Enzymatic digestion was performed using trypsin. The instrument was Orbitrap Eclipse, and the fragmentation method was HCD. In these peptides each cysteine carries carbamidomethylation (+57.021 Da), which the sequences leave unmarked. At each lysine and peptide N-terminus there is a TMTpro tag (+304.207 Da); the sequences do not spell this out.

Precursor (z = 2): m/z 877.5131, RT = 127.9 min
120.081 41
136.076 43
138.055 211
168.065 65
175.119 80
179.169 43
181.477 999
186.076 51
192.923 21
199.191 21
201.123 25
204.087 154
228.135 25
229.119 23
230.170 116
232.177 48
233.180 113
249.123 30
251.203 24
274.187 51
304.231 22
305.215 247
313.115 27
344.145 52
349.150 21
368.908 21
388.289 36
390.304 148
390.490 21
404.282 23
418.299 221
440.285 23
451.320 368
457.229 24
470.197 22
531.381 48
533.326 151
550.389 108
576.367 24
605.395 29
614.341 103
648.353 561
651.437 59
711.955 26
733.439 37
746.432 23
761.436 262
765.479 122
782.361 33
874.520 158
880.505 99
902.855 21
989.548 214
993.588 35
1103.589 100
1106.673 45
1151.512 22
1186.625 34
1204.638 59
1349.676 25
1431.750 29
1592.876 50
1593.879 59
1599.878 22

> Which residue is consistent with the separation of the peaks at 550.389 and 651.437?
Gap: 101.048 | Match: threonine (T) | Residue mass: 101.048

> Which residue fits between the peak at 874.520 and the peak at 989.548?
It works out to 115.028, which fits aspartate (D) (residue mass 115.027).

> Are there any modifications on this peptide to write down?
No, nothing to report.

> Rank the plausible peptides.
IDDLIDNTVK 0.99

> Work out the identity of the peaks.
{"648.35": "b3", "451.32": "y1", "761.44": "b4", "305.22": "tag ion", "418.30": "b1", "989.55": "b6", "874.52": "b5", "533.33": "b2", "390.30": "a1", "765.48": "y4", "550.39": "y2", "1103.59": "b7", "880.51": "y5", "1204.64": "b8", "651.44": "y3", "344.15": "int(DDL)", "1106.67": "y7", "733.44": "a4", "993.59": "y6", "1186.63": "b8-H2O", "201.12": "int(TV)", "457.23": "int(DDLI)", "229.12": "int(DL)"}

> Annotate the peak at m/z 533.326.
For m/z 533.326, the assignment is b2: the first 2 residues (ID), charge 1+.

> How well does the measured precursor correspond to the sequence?
The theoretical m/z is 877.5132, which gives an error of -0.1 ppm.

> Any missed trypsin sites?
None present.